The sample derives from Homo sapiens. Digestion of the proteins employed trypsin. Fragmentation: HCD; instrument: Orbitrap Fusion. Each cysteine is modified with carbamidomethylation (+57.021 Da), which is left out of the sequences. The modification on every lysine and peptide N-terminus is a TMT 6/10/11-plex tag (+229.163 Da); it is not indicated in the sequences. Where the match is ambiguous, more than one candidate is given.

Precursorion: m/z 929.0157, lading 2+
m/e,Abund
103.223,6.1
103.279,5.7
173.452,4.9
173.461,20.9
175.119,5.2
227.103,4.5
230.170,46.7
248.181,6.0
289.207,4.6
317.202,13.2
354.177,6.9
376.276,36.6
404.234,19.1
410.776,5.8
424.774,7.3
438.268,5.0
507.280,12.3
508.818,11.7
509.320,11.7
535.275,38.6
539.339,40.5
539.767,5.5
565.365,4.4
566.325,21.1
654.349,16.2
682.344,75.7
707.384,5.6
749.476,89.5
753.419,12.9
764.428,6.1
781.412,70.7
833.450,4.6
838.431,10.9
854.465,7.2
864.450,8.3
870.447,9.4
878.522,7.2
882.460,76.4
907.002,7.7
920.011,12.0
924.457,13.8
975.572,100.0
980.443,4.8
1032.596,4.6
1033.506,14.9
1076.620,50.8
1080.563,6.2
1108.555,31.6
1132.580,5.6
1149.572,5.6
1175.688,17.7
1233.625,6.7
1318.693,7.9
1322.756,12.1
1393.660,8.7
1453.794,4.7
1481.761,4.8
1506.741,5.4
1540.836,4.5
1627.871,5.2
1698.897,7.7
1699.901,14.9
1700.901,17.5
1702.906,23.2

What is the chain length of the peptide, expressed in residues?
12 amino acid residues.

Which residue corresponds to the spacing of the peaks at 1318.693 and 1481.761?
Gap of 163.068 observed, consistent with residue mass 163.063 for tyrosine (Y).

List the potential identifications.
SSMFVTPEPIYK, probability 0.99

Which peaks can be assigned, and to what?
376.276: y1+ | 539.339: y2+ | 749.476: y4+ | 878.522: y5+ | 975.572: y6+ | 1076.620: y7+ | 1175.688: y8+ | 1322.756: y9+ | 1453.794: y10+ | 1540.836: y11+ | 317.202: b1+ | 404.234: b2+ | 535.275: b3+ | 682.344: b4+ | 781.412: b5+ | 882.460: b6+ | 1108.555: b8+ | 1318.693: b10+ | 1481.761: b11+ | 864.450: b6-H2O+ | 289.207: a1+ | 507.280: a3+ | 654.349: a4+ | 753.419: a5+ | 854.465: a6+ | 1080.563: a8+ | 920.011: p-H2O++ | 227.103: int. PE | 230.170: tag ion

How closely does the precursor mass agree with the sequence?
Computed m/z 929.0153, giving +0.5 ppm error.